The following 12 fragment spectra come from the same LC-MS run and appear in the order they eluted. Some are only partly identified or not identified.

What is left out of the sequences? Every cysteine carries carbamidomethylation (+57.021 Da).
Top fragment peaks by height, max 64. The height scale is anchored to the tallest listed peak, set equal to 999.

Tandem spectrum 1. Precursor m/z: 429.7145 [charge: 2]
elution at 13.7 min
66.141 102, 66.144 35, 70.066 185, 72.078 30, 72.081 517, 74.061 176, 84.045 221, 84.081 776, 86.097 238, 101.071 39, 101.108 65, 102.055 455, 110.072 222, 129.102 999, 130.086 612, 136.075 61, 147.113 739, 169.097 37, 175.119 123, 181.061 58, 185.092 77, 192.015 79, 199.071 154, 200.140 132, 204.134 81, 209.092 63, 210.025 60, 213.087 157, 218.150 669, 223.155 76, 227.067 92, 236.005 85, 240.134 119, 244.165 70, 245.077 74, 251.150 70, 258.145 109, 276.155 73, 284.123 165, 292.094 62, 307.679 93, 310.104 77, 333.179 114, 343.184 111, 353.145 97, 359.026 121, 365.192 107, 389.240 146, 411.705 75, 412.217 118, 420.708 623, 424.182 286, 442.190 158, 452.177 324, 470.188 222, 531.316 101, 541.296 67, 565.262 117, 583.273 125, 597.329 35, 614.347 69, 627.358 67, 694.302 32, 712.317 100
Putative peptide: [Delta:H(2)C(2)]-QADEIEK (85%)
Mass error: +1.6 ppm
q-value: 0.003
Order not fixed by the main ion series: Q1-E4
Assigned peaks:
129.102,y1-H2O+
84.081,Imm-K-NH3
147.113,y1+
420.708,precursor-H2O++
130.086,y1-NH3+
102.055,Imm-E
452.177,b4-H2O+
86.097,Imm-L/I
470.188,b4+
84.045,Imm-E-H2O
442.190,a4+
389.240,y3+
583.273,b5+
565.262,b5-H2O+
258.145,y2-H2O+
712.317,b6+
276.155,y2+
101.108,Imm-K
209.092,b2-NH3+
101.071,Imm-Q
694.302,b6-H2O+

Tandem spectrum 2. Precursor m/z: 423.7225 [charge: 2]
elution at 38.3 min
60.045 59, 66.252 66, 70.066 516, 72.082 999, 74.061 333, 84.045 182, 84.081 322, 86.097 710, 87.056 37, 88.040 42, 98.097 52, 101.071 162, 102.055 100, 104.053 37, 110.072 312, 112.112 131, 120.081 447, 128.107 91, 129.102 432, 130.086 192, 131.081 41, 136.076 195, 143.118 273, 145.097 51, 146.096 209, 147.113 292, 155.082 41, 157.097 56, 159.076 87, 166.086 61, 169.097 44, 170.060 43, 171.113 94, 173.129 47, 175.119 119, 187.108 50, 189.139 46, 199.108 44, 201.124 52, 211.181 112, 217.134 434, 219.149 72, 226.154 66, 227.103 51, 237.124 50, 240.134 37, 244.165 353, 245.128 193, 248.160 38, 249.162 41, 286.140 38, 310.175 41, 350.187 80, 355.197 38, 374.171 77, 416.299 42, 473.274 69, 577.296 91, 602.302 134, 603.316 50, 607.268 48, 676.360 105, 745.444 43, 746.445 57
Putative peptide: [Delta:H(2)C(2)]-FAETQPK (85%)
Mass error: +2.5 ppm
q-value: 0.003
Order not fixed by the main ion series: F1-A2, T4-Q5
Assigned peaks:
70.066,Imm-P
120.081,Imm-F
217.134,a2+
129.102,y1-H2O+
244.165,y2+
74.061,Imm-T
84.081,Imm-K-NH3
147.113,y1+
146.096,a1+
245.128,b2+
130.086,y1-NH3+
84.045,Imm-E-H2O
101.071,Imm-Q
102.055,Imm-E
374.171,b3+
473.274,y4+
226.154,y2-H2O+
355.197,y3-NH3+

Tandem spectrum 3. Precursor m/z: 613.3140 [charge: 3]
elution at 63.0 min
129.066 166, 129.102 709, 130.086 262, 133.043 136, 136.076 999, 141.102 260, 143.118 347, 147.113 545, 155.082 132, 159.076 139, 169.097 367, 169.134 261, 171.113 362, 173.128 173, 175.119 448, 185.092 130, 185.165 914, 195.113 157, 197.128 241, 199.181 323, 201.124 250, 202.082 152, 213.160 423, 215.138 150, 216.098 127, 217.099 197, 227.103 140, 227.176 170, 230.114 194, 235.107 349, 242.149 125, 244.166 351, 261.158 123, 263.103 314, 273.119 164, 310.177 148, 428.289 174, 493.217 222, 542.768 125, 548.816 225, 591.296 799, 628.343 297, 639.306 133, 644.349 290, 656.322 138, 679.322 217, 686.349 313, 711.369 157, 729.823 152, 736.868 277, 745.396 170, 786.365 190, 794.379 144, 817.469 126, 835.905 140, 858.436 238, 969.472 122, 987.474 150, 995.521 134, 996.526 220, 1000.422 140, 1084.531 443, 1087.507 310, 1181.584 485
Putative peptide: VLGANSNPPEFTQTAYK as its M+1 isotope (85%); or VLGAN[Deamidated]SNPPEFTQTAYK (5%); or VLGANSN[Deamidated]PPEFTQTAYK (5%)
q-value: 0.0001
Order not fixed by the main ion series: V1-L2, G3-N7, T12-A15
Assigned peaks (best match):
136.076,Imm-Y
185.165,a2+
591.296,y10++
129.102,y1-H2O+
147.113,y1+
1181.584,y10+
1084.531,y9+
213.160,b2+
130.086,y1-NH3+
858.436,y7+
273.119,int ANS
711.369,y6+
987.474,y8+
310.177,y2+
639.306,b7-NH3+
242.149,int LGA
542.768,y9++
969.472,y8-H2O+

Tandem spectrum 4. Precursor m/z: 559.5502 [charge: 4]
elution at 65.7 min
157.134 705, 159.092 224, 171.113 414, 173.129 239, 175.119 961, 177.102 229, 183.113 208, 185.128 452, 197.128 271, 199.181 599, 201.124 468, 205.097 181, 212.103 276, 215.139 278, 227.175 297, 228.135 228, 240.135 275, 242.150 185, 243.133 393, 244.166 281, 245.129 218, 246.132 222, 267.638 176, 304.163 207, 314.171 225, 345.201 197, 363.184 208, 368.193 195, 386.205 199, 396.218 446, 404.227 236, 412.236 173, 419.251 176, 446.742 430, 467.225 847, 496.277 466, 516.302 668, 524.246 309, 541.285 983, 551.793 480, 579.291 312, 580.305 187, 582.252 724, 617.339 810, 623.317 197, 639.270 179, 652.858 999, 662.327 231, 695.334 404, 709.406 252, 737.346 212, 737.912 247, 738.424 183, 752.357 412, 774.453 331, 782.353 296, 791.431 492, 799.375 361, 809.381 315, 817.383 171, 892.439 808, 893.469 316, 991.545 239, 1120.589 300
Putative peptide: EKQPNYGLAIEVTHLHQTR as its M+1 isotope (99%)
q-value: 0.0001
Order not fixed by the main ion series: E1-Q3, P4-Y6, H14-L15, Q17-T18
Assigned peaks:
652.858,y11++
541.285,y4+
175.119,y1+
467.225,int EVTH
617.339,y10++
791.431,y6+
551.793,y9-H2O++
496.277,y8++
396.218,y6++
446.742,y7++
799.375,b7-H2O+
579.291,b5-H2O+
1120.589,y9+
240.135,b2-H2O+
709.406,y12++
737.912,y13++
991.545,y8+
404.227,y3+
314.171,int AIE
386.205,b3+
368.193,b3-H2O+
242.150,int GLA
817.383,b7+

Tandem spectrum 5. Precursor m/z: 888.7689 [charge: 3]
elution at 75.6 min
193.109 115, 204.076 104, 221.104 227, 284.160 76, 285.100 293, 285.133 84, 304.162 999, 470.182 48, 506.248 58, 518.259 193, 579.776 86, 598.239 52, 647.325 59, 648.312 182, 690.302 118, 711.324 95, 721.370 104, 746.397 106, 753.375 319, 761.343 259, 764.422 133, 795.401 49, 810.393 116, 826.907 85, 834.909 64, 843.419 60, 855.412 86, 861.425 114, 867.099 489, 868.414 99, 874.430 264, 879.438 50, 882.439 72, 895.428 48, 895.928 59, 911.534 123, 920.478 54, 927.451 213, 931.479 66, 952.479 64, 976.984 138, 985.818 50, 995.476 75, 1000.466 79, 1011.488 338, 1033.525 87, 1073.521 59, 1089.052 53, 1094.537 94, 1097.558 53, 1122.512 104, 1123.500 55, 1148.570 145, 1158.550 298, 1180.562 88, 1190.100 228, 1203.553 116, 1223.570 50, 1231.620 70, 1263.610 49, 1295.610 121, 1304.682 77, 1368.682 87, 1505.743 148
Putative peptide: HM[Oxidation]GQQLVGQYPIHFHLAGDVDER as its M+1 isotope (99%)
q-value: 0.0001
Order not fixed by the main ion series: G3-Q4, G8-Q9, P11-I12, G18-D19, V20-D21, E22-R23
Assigned peaks:
304.162,y2+
867.099,precursor-CH4SO+++
1011.488,y9+
753.375,b13++
1158.550,b10+
285.100,b2+
874.430,y8+
761.343,y7+
1190.100,y21++
221.104,b2-CH4SO+
927.451,y16++
518.259,y4+
648.312,y11++
1505.743,b13+
976.984,y17++
1295.610,y11+
690.302,y6+
810.393,b7+
746.397,b7-CH4SO+
711.324,b6+
1094.537,b10-CH4SO+
1180.562,b21++
1033.525,y18++
1368.682,b12+
579.776,b10++
826.907,b14++
285.133,int HF
1304.682,b12-CH4SO+
995.476,b9+
882.439,precursor-H2O+++
1231.620,y22-CH4SO++
931.479,b9-CH4SO+
834.909,y14++
647.325,b6-CH4SO+
1073.521,b19++
895.928,b15++ 13C
506.248,y9++
1089.052,y19-NH3++
1097.558,y19++
598.239,b5+
1263.610,y22++
470.182,b4+
895.428,b15++

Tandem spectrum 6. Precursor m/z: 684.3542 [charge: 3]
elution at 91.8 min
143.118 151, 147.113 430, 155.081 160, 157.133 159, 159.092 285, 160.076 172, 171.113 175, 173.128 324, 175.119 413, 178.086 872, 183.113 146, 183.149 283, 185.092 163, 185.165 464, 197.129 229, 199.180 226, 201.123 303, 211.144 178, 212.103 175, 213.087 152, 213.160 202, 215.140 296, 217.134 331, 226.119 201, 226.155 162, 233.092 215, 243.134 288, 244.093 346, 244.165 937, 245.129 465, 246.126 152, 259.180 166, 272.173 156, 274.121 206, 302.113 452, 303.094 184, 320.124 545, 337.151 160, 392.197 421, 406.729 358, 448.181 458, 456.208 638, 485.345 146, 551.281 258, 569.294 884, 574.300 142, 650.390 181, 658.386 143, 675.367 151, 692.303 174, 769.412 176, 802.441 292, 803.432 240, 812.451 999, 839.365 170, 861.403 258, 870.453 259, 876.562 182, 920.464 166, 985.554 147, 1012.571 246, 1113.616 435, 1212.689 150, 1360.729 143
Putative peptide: [Acetyl]-YNQPFFVTSLPDDKIPK (85%)
Mass error: -0.2 ppm
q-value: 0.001
Order not fixed by the main ion series: Y1-N2, P4-F5, S9-L10, P11-D13, K14-I15
Assigned peaks:
812.451,y7+
244.165,y2+
569.294,int PDDKI
178.086,a1+
456.208,int PDDK
320.124,b2+
448.181,b3+
302.113,b2-H2O+
1113.616,y10+
147.113,y1+
392.197,int PFF
406.729,y7++
802.441,y14++
1012.571,y9+
303.094,b2-NH3+
692.303,b5+
839.365,b6+
226.155,y2-H2O+
1212.689,y11+
485.345,y4+

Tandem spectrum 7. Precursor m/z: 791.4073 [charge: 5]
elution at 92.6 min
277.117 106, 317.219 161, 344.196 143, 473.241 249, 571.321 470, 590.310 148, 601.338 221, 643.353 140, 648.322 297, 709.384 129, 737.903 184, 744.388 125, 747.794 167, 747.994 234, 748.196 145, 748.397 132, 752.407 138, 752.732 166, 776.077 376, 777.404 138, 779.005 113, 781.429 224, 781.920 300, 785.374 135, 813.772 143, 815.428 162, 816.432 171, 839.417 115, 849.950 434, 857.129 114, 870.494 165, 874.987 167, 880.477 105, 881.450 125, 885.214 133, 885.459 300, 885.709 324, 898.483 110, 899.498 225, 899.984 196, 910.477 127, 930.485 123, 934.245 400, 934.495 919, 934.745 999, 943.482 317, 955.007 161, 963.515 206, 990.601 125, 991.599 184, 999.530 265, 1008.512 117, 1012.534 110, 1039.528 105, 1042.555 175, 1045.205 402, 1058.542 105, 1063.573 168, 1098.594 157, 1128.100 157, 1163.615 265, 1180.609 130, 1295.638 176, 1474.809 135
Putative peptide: AM[Oxidation]PVFEKPFYSAEIAESIQVHSPVVHVQANSPEGLK as its M+1 isotope (90%)
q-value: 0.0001
Order not fixed by the main ion series: A1-K7, P8-E13, S17-I18, Q19-V20, P23-V25, N30-E33, G34-K36
Assigned peaks:
849.950,y16++
1045.205,y29+++
776.077,y22+++
943.482,y9+
1163.615,y22++
999.530,b9-CH4SO+
473.241,int PVFE
781.429,y15++
601.338,int PVFEK
963.515,y18++
737.903,y14++
1042.555,y10+
816.432,y8+ 13C
1063.573,y20++
815.428,y8+
317.219,y3+
955.007,y18-NH3++
1128.100,y21++
590.310,y11++
344.196,int PVF
813.772,y23+++
1474.809,y14+
709.384,y20+++
744.388,y7+

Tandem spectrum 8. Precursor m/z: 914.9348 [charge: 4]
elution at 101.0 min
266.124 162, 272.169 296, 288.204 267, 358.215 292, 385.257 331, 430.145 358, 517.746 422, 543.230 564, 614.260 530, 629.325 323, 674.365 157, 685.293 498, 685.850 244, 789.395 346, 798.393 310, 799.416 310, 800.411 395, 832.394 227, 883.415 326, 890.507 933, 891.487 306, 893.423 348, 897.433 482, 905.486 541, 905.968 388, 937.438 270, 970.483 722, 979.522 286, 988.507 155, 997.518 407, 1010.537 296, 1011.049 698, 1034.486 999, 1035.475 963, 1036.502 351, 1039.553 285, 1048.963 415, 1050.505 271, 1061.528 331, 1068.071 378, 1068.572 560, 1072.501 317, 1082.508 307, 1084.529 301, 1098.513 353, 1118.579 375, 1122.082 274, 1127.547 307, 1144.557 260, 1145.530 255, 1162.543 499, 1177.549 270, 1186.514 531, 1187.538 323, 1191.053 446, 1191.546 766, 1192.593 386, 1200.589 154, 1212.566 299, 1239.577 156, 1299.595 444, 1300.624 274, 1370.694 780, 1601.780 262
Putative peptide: HQYYNQEWTLWDRFEVQGLQPNGEEM[Oxidation]TLK as its M+1 isotope (85%)
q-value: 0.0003
Order not fixed by the main ion series: H1-Q2, Y3-E15, Q17-G18, N22-K29
Assigned peaks:
1034.486,y9+
1191.546,b18++ 13C
970.483,y9-CH4SO+
1162.543,y10+
1191.053,b18++
517.746,y9++
1048.963,b15++
1098.513,b16++
937.438,y8+
1145.530,y10-NH3+
266.124,b2+

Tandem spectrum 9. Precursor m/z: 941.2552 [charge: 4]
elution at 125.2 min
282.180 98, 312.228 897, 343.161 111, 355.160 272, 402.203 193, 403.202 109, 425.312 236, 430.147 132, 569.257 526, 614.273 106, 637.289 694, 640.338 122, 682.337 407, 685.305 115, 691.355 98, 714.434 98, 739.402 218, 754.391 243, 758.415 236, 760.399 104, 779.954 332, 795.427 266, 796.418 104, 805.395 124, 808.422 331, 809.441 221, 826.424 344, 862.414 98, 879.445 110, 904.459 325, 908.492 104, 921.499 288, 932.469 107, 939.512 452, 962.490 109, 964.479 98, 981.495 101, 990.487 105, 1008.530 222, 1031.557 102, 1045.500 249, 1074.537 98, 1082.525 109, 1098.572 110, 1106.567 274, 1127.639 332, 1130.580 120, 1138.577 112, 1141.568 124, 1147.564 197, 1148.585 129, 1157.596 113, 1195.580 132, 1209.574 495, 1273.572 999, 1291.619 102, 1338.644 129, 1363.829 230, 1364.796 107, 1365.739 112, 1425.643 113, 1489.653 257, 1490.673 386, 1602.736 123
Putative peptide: IVVIPGKVEEVSLPEQVDIIISEPMGYM[Oxidation]LFNER as its M+2 isotope (35%); or IVVIPGKVEEVSLPEQVDIIISEPM[Oxidation]GYMLFNER as its M+2 isotope (25%)
Assigned peaks (best match):
1273.572,y10+
312.228,b3+
637.289,y10++
569.257,int PEQVD
1209.574,y10-CH4SO+
682.337,int PEQVDI
1127.639,b21-NH3++
355.160,int PEQ
1489.653,y12+
425.312,b4+
1363.829,b13+
1602.736,y13+
1425.643,y12-CH4SO+
343.161,int QVD

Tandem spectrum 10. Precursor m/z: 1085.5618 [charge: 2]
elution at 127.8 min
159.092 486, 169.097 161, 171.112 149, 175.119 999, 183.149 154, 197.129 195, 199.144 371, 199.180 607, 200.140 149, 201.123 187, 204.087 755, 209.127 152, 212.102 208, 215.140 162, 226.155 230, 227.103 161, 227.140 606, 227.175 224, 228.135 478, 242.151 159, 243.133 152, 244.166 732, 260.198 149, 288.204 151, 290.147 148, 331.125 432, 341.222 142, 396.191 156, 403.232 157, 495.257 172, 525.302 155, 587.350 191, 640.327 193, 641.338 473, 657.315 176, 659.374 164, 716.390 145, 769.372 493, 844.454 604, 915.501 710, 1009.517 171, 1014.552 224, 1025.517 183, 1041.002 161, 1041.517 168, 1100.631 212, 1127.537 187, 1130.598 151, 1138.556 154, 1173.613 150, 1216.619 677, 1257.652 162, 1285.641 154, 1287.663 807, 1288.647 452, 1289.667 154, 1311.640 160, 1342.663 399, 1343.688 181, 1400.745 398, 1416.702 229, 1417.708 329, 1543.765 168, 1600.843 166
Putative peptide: [Carbamyl]-ALINADELASDVAGAEALLDR (80%)
Assigned peaks:
175.119,y1+
1287.663,y13+
915.501,y9+
1216.619,y12+
844.454,y8+
228.135,b2+
641.338,b6+
1400.745,y14+
1014.552,y10+
587.350,y5+
1041.517,b10+
403.232,y3+
1138.556,b11-H2O+
200.140,a2+
290.147,y2+
716.390,y6+
341.222,b3+

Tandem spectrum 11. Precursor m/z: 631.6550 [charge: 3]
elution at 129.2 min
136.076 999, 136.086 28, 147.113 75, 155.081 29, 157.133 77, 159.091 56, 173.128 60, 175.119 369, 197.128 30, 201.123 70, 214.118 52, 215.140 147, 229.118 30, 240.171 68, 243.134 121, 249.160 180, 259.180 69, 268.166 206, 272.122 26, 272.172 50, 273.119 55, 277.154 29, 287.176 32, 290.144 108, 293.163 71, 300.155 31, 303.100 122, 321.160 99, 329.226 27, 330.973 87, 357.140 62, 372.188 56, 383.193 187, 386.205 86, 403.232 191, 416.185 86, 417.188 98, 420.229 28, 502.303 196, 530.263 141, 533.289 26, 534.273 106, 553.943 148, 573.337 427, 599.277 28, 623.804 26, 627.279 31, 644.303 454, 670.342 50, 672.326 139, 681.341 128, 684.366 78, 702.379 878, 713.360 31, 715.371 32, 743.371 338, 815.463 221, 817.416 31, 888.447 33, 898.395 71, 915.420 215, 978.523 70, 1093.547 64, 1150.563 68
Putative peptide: [Delta:H(2)C(2)]-LQDFNVGDYIEAVLDR (90%)
Mass error: +6.1 ppm
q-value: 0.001
Order not fixed by the main ion series: L1-Q2
Assigned peaks:
136.076,Imm-Y
702.379,y6+
644.303,b5+
573.337,y5+
175.119,y1+
743.371,b6+
815.463,y7+
915.420,b8+
268.166,b2+
502.303,y4+
403.232,y3+
383.193,b3+
249.160,int YI-CO
215.140,int IE-CO
530.263,b4+
243.134,int IE
290.144,y2+
386.205,y3-NH3+
684.366,y6-H2O+
898.395,b8-NH3+
201.123,int LD-CO
978.523,y8+
1150.563,y10+
240.171,a2+
1093.547,y9+
273.119,y2-NH3+
214.118,int NV
287.176,y5++
627.279,b5-NH3+
300.155,int EAV
229.118,int LD
277.154,int YI
272.122,int VGD

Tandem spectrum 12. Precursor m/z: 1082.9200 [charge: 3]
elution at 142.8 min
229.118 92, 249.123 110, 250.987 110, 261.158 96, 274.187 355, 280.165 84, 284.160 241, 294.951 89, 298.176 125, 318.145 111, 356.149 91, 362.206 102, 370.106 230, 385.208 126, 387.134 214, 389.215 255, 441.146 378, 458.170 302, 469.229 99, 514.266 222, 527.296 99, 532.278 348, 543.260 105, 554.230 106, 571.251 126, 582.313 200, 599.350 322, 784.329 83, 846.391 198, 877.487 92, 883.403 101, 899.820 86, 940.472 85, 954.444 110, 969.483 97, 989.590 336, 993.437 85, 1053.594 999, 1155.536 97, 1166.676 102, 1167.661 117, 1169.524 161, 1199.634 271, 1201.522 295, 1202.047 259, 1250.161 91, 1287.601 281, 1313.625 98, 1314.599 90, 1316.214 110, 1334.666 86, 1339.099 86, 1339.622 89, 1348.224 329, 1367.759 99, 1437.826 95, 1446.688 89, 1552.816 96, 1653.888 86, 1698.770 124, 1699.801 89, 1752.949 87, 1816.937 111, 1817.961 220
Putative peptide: TIFTSPVTPEELLYTDATVIPHLM[Oxidation]ALLSR as its M+2 isotope (90%)
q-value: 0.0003
Order not fixed by the main ion series: T1-F3, T4-S5, P6-V7, P9-L13, T15-D16, A17-V19, P21-R29
Assigned peaks:
1053.594,y9+
532.278,b5-H2O+
989.590,y9-CH4SO+
1348.224,y24++
1199.634,y21++
284.160,int SPV
582.313,int PEELL
385.208,int TSPV
298.176,int PVT
1816.937,y16+
1316.214,y24-CH4SO++
1166.676,y10+
362.206,b3+
469.229,int PEEL
527.296,y9++
1437.826,y13+
1250.161,y22++
1653.888,y15+
1334.666,b24-H2O++
280.165,int PVT-H2O

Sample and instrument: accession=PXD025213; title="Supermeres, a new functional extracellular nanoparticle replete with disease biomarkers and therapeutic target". Sample species: Homo sapiens. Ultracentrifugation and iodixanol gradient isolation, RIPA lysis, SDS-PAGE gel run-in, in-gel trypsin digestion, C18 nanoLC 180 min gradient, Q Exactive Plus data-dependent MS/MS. The peptides result from digestion with trypsin. Fragmentation was carried out by HCD, with Q Exactive Plus as the instrument.